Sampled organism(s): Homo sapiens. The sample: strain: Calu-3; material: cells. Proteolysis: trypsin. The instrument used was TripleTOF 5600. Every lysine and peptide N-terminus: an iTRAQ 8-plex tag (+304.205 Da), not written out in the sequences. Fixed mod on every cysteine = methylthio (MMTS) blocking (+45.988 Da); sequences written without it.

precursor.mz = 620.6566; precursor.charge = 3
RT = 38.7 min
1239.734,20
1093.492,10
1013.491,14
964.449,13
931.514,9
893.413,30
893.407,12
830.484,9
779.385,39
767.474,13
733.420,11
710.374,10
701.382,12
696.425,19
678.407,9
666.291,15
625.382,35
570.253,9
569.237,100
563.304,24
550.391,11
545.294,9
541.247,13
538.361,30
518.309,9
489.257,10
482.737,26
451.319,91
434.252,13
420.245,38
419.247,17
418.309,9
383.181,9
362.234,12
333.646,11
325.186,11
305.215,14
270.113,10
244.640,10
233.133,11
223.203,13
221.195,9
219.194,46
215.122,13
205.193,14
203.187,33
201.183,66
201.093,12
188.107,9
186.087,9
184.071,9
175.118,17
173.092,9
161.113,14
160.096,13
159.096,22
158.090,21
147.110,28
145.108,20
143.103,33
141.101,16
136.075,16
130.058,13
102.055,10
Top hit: DCPLNAEAASSK (very strong)
Mods: only the fixed ones | Elemental formula: C63[13C]14H130N20[15N]2O26S2 | Precursor mass error: +5.4 ppm | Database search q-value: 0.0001 | From protein: AP-1 complex subunit beta-1 (AP1B1, Q10567) | Position in protein: 865-876 | Organism: Homo sapiens | Precursor neutral mass: 1858.948 Da
Fragment ions: 451.319 = y1, 625.382 = y3, 696.425 = y4, 420.245 = b1, 569.237 = b2, 666.291 = b3, 779.385 = b4, 893.413 = b5, 964.449 = b6, 1093.492 = b7, 678.407 = y4-H2O, 541.247 = a2, 325.186 = int(PLN), 102.055 = Imm-E, 305.215 = intact tag